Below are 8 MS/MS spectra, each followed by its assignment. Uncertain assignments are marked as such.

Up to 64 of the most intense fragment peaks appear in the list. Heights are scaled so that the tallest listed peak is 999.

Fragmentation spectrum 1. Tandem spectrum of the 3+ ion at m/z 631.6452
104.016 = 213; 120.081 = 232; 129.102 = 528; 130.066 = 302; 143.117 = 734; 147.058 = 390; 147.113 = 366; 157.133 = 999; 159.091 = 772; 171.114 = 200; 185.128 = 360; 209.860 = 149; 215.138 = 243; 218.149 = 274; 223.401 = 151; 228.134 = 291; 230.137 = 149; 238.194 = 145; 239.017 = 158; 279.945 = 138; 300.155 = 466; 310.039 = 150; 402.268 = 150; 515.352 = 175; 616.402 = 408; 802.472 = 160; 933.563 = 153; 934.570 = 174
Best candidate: ALDVC[+71.0371]C[+71.0371]GTADWTIALAK
Probability correct: 90%
Measured neutral mass: 1891.914 Da
Matched peaks: a2 157.133, immonium W 159.091, y1-H2O 129.102, b3 300.155, y6 616.402, y1 147.113, b2 185.128, y2 218.149, TI internal 215.138, y5 515.352, y7 802.472, y4 402.268

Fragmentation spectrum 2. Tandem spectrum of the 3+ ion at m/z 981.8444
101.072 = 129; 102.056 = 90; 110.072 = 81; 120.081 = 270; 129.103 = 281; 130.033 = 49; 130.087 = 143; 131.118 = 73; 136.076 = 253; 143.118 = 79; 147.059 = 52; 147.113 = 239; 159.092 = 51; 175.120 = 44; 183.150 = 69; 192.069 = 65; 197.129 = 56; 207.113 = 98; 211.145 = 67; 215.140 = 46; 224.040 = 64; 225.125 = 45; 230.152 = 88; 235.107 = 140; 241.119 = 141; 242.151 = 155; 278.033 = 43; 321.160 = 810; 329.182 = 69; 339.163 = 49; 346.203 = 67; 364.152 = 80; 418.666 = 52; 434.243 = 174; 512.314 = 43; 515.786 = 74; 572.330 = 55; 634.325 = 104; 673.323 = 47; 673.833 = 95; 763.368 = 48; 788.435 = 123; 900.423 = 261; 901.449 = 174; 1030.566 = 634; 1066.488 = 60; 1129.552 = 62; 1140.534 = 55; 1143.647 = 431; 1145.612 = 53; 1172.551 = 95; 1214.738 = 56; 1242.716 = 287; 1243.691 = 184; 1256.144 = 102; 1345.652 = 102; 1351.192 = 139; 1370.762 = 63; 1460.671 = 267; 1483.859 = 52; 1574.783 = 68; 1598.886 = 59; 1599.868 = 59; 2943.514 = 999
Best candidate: RLLEEFLELVQIDSETKHEAEIC[+71.0371]K
Probability correct: 90%
Measured neutral mass: 2942.511 Da
Matched peaks: precursor 2943.514, y2 321.160, b8 1030.566, b9 1143.647, b10 1242.716, y1-H2O 129.103, immonium F 120.081, y12 1460.671, y7 900.423, y1 147.113, y3 434.243, QI internal 242.151, y1-NH3 130.087, immonium Q 101.072, b6 788.435, y5 634.325, y11 1345.652, immonium E 102.056, TK internal 230.152, immonium H 110.072, b8²⁺ 515.786, b11 1370.762, y9 1129.552, b13 1598.886, b9²⁺ 572.330, b12 1483.859, y6 763.368, y11²⁺ 673.323, b4 512.314

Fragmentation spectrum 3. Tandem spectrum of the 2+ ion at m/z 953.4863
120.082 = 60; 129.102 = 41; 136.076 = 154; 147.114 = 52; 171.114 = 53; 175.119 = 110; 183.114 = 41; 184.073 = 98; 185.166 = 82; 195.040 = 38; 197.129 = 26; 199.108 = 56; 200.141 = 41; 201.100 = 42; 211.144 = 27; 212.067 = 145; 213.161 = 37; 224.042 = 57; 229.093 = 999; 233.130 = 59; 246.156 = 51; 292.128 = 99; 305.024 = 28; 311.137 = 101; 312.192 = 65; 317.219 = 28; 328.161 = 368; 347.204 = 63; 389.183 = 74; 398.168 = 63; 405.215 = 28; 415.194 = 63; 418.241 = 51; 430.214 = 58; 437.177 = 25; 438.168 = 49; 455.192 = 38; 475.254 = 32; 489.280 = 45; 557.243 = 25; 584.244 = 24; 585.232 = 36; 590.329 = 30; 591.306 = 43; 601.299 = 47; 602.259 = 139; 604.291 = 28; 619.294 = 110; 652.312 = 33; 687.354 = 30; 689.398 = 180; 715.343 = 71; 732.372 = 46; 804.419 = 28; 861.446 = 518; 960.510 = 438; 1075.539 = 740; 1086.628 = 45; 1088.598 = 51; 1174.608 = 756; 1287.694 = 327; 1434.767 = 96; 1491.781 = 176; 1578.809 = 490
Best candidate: NNVSGFLVDVGDVTAATAR
Probability correct: 99%
Share of listed intensity explained: 81%
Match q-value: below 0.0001
Measured neutral mass: 1904.958 Da
Matched peaks: b2 229.093, y12 1174.608, y11 1075.539, y9 861.446, y16 1578.809, y10 960.510, b3 328.161, y13 1287.694, y7 689.398, y15 1491.781, b2-NH3 212.067, b6-NH3 602.259, y1 175.119, b3-NH3 311.137, SGF internal 292.128, y14 1434.767, LV-CO internal 185.166, b7-NH3 715.343, y3 347.204, b4-NH3 398.168, b4 415.194, immonium F 120.082, y4 418.241, y2 246.156, b7 732.372, y5 489.280, a2 201.100, b5-NH3 455.192, LV internal 213.161, FLVD internal 475.254, y6 590.329, SGFL internal 405.215, y8 804.419

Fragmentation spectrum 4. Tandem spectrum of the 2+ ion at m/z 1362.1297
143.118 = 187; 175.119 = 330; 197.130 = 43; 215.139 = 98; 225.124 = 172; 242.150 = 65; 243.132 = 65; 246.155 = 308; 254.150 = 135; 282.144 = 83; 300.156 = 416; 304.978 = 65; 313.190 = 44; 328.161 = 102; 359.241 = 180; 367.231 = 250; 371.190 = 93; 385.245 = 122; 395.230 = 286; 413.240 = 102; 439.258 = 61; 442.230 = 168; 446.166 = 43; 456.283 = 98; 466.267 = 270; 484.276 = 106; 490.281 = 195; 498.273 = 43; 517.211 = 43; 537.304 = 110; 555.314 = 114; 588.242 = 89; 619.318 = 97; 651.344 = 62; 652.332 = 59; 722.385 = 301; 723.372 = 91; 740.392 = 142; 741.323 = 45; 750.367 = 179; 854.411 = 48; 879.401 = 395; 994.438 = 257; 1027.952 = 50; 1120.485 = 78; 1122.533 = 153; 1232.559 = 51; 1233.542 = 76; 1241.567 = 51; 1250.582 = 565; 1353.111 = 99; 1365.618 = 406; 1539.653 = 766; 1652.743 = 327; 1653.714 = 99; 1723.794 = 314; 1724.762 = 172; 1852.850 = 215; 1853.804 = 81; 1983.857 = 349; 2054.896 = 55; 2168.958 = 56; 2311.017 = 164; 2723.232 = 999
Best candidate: ELGIAANAMEALC[+71.0371]DQKDEMEMIAR
Probability correct: 90%
Measured neutral mass: 2722.245 Da
Matched peaks: precursor 2723.232, y12 1539.653, y10 1250.582, b3 300.156, y11 1365.618, y7 879.401, y16 1983.857, y1 175.119, y13 1652.743, y14 1723.794, y2 246.155, b8-H2O 722.385, b4-H2O 395.230, b5-H2O 466.267, y8 994.438, y15 1852.850, y4 490.281, y3 359.241, y6 750.367, b2-H2O 225.124, y20 2311.017, y9 1122.533, b8 740.392, a4 385.245, b6 555.314, b6-H2O 537.304, b5 484.276, AANA internal 328.161, b4 413.240, precursor-H2O²⁺ 1353.111, a5 456.283, a2 215.139, y5 619.318, b8-NH3 723.372, b3-H2O 282.144, y19²⁺ 1120.485, y10-NH3 1233.542, GIA internal 242.150, b2 243.132, b7-H2O 651.344, b7-NH3 652.332, y18 2168.958, y17 2054.896, y10-H2O 1232.559, y17²⁺ 1027.952, b9-NH3 854.411

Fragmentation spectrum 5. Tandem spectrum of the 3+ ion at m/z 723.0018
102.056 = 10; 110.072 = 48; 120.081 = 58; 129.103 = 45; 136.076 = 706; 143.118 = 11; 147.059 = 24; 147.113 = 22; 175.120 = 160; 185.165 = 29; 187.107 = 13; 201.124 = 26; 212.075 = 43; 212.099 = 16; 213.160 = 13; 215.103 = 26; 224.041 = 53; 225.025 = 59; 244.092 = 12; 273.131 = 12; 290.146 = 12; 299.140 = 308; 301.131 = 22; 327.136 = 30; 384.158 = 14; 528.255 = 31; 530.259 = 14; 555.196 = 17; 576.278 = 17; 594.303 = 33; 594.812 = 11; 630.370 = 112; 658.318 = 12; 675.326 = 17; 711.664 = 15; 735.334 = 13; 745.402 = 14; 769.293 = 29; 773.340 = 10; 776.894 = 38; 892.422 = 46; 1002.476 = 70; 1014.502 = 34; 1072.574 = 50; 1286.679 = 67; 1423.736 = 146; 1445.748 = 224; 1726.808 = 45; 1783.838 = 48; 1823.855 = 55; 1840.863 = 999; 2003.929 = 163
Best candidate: YYGGC[+71.0371]EHVDVVEDIARDR
Probability correct: 90%
Measured neutral mass: 2165.984 Da
Matched peaks: y16 1840.863, immonium Y 136.076, a2 299.140, y17 2003.929, y1 175.120, y12 1423.736, y5 630.370, y17²⁺ 1002.476, y11 1286.679, y16-NH3 1823.855, y9 1072.574, y15 1783.838, immonium H 110.072, y15²⁺ 892.422, y14 1726.808, y13²⁺ 776.894, y10²⁺ 594.303, b2 327.136, VD internal 215.103, y6 745.402, b3 384.158, VD-CO internal 187.107, y2 290.146, immonium E 102.056

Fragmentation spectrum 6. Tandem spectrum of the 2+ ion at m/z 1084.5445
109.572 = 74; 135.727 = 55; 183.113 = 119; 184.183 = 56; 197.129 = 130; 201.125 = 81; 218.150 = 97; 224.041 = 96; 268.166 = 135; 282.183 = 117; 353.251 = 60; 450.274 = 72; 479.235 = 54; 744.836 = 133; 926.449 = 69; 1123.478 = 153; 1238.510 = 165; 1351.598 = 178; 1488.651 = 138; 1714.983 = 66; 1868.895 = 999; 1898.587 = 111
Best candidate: VTVPVAIHLDHGSSFESC[+71.0371]AK
Probability correct: 90%
Measured neutral mass: 2167.074 Da
Matched peaks: y17 1868.895, y12 1351.598, y11 1238.510, y10 1123.478, y13 1488.651, PVA internal 268.166, y13²⁺ 744.836, VP internal 197.129, b2-H2O 183.113, b3-H2O 282.183, y2 218.150, b2 201.125, y17-NH3²⁺ 926.449, y4 479.235

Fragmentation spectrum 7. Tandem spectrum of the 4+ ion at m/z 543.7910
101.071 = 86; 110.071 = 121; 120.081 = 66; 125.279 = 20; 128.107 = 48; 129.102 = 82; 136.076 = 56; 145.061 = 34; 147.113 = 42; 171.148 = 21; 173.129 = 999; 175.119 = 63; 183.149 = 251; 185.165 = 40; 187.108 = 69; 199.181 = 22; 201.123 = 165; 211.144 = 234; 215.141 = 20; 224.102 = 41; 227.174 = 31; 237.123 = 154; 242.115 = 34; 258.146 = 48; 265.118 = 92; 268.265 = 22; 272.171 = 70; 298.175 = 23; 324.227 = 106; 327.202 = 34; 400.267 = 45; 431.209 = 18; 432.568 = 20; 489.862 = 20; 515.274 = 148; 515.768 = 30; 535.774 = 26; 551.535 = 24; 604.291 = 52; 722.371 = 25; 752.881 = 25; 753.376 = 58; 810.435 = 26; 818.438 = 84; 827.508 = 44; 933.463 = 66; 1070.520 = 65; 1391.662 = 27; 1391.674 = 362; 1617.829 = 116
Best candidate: TVGSPLLLPSHHDC[+71.0371]MIKPR
Probability correct: 90%
Measured neutral mass: 2171.135 Da
Matched peaks: a2 173.129, PL-CO internal 183.149, PL internal 211.144, b2 201.123, immonium H 110.071, y13 1617.829, PLL internal 324.227, y6 818.438, y2 272.171, y7 933.463, y8 1070.520, y1 175.119, y9²⁺ 604.291, b3 258.146, y3 400.267, GSP-H2O internal 224.102, GS internal 145.061, GSP internal 242.115, LL internal 227.174, y11 1391.662, y12²⁺ 752.881, SPL internal 298.175, LL-CO internal 199.181

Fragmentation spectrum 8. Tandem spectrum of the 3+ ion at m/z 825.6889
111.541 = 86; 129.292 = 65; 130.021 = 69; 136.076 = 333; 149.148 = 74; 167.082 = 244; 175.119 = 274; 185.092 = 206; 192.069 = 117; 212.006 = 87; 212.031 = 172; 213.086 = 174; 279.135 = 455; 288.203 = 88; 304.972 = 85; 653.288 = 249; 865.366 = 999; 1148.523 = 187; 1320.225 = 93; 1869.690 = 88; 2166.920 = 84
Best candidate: YSYEYYTLDEPSVPDAEYDR
Probability correct: 60%
Measured neutral mass: 2474.045 Da
Matched peaks: y7 865.366, immonium Y 136.076, y1 175.119, y5 653.288, PS-H2O internal 167.082, PS internal 185.092, y10 1148.523, PD internal 213.086

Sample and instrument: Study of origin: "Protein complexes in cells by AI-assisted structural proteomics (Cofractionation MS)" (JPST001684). Material from Bacillus subtilis subsp. subtilis str. 168 was analysed. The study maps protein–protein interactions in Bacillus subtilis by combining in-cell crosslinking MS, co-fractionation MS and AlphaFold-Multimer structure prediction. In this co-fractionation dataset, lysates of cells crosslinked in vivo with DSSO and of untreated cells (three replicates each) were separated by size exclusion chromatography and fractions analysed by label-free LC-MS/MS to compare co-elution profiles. Digestion protease: trypsin. Acquisition was done on Q Exactive.